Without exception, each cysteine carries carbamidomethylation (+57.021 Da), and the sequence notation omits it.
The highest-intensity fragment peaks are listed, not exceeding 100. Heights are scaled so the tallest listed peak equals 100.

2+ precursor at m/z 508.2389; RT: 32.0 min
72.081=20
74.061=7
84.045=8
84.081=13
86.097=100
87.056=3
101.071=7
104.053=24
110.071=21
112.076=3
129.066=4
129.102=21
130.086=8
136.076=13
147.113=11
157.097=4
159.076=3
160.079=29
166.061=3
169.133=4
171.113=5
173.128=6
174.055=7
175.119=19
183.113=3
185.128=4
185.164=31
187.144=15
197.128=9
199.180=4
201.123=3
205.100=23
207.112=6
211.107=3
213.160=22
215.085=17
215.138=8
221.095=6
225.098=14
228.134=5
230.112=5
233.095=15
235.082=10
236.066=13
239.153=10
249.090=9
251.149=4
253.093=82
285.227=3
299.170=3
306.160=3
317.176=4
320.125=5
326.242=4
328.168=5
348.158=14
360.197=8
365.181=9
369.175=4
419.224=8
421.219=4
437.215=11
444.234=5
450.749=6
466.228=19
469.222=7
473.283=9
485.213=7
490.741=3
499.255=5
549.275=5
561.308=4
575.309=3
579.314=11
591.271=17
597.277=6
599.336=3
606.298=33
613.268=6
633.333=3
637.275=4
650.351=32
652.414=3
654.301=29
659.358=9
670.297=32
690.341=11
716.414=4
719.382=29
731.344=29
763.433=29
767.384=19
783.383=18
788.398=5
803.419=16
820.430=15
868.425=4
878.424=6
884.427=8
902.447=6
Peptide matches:
  MTLGQYM[Oxidation]R (confidence 70%)
  M[Oxidation]TLGQYMR (confidence 30%)
The site of the modification is ambiguous.
Source protein: Beta-lactamase-related domain-containing protein (SMACR_05655, A0A8S8ZLG5)
Residues: 212-219
Peak assignments for the leading candidate:
m/z 175.119: y1
m/z 485.213: y3
m/z 613.268: y4
m/z 670.297: y5
m/z 783.383: y6
m/z 884.427: y7
m/z 233.095: b2
m/z 421.219: y3-CH4SO
m/z 549.275: y4-CH4SO
m/z 606.298: y5-CH4SO
m/z 719.382: y6-CH4SO
m/z 820.430: y7-CH4SO
m/z 215.085: b2-H2O
m/z 328.168: b3-H2O
m/z 205.100: a2
m/z 299.170: int LGQ
m/z 74.061: immonium T
m/z 84.045: immonium Q-NH3
m/z 86.097: immonium L/I
m/z 101.071: immonium Q
m/z 104.053: immonium M
m/z 136.076: immonium Y

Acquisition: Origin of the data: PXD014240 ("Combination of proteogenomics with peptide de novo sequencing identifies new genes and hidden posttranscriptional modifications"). The specimen is from Sordaria macrospora. Sample details: strain: R19027 (wild type); genotype: wild type; genome: PRJNA391581; material: mycelium; time: 7 days; medium: BMM liquid medium; method: trypsin digestion, pH 8. Digestion enzyme: trypsin.